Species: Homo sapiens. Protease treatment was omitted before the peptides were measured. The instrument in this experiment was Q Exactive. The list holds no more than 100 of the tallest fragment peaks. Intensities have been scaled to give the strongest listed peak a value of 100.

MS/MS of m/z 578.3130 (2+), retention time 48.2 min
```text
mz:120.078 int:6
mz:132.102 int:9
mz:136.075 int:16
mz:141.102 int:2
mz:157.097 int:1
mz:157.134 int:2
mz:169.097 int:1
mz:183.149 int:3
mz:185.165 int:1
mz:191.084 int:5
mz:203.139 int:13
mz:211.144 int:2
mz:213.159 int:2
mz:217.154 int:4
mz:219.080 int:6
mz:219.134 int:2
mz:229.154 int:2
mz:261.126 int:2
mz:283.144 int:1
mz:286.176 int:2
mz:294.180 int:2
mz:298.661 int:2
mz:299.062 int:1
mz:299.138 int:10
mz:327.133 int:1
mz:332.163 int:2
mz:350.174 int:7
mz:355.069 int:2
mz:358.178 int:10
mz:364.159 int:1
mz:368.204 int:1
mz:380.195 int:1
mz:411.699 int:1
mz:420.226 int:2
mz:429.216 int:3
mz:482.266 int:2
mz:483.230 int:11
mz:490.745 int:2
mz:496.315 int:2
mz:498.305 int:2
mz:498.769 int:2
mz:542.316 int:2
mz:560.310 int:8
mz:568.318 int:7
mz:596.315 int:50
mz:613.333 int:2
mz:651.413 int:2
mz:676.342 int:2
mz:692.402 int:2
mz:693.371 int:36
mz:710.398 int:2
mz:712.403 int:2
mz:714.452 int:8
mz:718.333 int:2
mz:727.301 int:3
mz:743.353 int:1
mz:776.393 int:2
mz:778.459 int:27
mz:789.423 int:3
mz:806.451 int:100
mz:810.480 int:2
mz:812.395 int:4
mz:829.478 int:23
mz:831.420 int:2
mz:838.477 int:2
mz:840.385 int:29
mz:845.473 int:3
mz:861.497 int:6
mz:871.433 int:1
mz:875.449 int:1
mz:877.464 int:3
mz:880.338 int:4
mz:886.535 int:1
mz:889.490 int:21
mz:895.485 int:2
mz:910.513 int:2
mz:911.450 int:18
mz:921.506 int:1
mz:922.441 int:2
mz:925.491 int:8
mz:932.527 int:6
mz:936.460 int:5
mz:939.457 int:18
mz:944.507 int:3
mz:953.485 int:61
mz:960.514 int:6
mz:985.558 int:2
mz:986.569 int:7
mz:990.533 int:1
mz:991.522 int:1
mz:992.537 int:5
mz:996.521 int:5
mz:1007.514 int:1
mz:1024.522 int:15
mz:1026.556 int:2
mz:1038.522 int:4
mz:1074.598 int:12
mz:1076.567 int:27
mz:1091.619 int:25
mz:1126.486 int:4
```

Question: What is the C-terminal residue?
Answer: Leucine or isoleucine, written L/I.

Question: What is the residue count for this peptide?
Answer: 10 residues long.

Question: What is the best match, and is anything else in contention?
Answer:
1. NPRDLPLM(ox)AL, probability 99%

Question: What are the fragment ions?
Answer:
  132.10 y1
  203.14 y2
  350.17 y3
  560.31 y5
  368.20 b3
  483.23 b4
  596.32 b5
  298.66 b5^2
  693.37 b6
  806.45 b7
  953.49 b8
  1024.52 b9
  286.18 y3-CH4SO
  332.16 y3-H2O
  496.32 y5-CH4SO
  676.34 b6-NH3
  789.42 b7-NH3
  889.49 b8-CH4SO
  936.46 b8-NH3
  568.32 a5
  778.46 a7
  925.49 a8
  183.15 int. LP-CO
  191.08 int. M(ox)A-CO
  211.14 int. LP
  219.08 int. M(ox)A
  261.13 int. LM(ox)
  358.18 int. PLM(ox)
  429.22 int. PLM(ox)A